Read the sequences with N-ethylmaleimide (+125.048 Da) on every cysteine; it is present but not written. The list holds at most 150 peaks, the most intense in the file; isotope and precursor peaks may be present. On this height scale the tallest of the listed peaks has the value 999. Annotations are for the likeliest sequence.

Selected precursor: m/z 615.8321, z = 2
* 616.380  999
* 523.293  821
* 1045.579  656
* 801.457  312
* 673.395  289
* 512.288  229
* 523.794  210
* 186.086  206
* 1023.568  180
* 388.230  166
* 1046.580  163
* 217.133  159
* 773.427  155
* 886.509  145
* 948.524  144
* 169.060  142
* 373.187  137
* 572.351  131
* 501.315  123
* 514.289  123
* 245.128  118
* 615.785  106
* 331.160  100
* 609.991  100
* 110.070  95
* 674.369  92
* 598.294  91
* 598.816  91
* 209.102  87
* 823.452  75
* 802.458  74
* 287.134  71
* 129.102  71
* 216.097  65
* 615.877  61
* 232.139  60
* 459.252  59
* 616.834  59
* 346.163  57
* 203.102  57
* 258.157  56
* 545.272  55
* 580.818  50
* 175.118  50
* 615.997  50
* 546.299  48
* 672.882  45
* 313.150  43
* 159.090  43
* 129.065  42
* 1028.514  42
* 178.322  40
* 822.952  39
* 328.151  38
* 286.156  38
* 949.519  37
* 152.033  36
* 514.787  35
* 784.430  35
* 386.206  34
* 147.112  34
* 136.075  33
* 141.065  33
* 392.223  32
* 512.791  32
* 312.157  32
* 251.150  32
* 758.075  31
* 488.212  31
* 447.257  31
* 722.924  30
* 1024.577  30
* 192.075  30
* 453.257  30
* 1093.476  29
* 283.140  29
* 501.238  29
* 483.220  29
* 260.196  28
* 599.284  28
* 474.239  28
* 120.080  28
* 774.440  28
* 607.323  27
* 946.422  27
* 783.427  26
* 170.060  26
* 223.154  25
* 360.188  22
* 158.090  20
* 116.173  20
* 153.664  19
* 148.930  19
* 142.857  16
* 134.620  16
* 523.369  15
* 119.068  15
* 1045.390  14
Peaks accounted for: 120.080 -> immonium F; 158.090 -> a2; 169.060 -> b2-NH3; 175.118 -> y1; 186.086 -> b2; 217.133 -> PF-CO internal; 232.139 -> y2; 245.128 -> PF internal; 283.140 -> b3; 373.187 -> QPF internal; 388.230 -> y4; 392.223 -> y8-H2O(2+); 501.315 -> y5; 514.289 -> y10-H2O(2+); 514.787 -> y10-H2O(2+) isotope; 523.293 -> y10(2+); 523.794 -> y10(2+) isotope; 545.272 -> PFQTA internal; 572.351 -> y6; 607.323 -> parent-NH3(2+); 673.395 -> y7; 784.430 -> y8-NH3; 801.457 -> y8; 802.458 -> y8 isotope; 948.524 -> y9; 1045.579 -> y10; 1046.580 -> y10 isotope
Hits:
  GQPFQTAIGVGR | 0.99
Modified residues: none
Formula: C54H87N17O16
Calculated monoisotopic mass: 1229.6517 Da
Precursor error: -1.6 ppm
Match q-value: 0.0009
Order taken from the database: G1-Q2, G9-V10

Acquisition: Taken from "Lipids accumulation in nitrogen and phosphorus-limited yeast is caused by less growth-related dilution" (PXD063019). Species in the dataset: Yarrowia lipolytica and Rhodotorula toruloides. Recorded for this sample: strain: IFO0880; material: cells; method: label-free data-dependent acquisition, Orbitrap Fusion Lumos. Cleavage enzyme: trypsin. Fragmentation = HCD.